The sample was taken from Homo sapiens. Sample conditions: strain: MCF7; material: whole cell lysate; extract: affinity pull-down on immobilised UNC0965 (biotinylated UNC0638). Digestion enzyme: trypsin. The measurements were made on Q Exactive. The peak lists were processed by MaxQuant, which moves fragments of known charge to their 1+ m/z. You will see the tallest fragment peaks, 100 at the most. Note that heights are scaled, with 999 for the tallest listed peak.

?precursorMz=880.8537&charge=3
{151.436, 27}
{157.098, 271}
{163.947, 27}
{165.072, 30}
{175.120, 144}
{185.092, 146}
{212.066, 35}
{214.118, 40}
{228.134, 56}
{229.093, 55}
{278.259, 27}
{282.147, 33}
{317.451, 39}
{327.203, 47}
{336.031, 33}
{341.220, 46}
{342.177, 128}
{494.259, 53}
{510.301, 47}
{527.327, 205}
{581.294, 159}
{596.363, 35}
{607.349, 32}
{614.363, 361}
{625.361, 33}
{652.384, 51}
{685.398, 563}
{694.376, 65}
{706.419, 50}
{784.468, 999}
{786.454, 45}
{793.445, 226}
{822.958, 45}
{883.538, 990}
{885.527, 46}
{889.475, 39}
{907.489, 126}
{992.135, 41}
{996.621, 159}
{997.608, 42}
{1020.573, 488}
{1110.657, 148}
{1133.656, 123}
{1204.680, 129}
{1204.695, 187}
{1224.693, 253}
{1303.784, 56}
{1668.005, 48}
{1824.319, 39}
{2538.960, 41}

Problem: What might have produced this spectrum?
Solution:
* SPPAEVLVNIIAVLNNLVVASPIAAR 99%

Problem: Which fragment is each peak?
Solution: a2 at 157.098; y1 at 175.120; b2 at 185.092; VN internal at 214.118; NI internal at 228.134; NN internal at 229.093; b3 at 282.147; LVN internal at 327.203; NII internal at 341.220; LNN internal at 342.177; PPAEV internal at 494.259; y5-NH3 at 510.301; y5 at 527.327; b6 at 581.294; PPAEVL internal at 607.349; y6 at 614.363; y7 at 685.398; b7 at 694.376; y8 at 784.468; b8 at 793.445; y9 at 883.538; b9-H2O at 889.475; b9 at 907.489; y10 at 996.621; b10 at 1020.573; y11 at 1110.657; b11 at 1133.656; b12 at 1204.695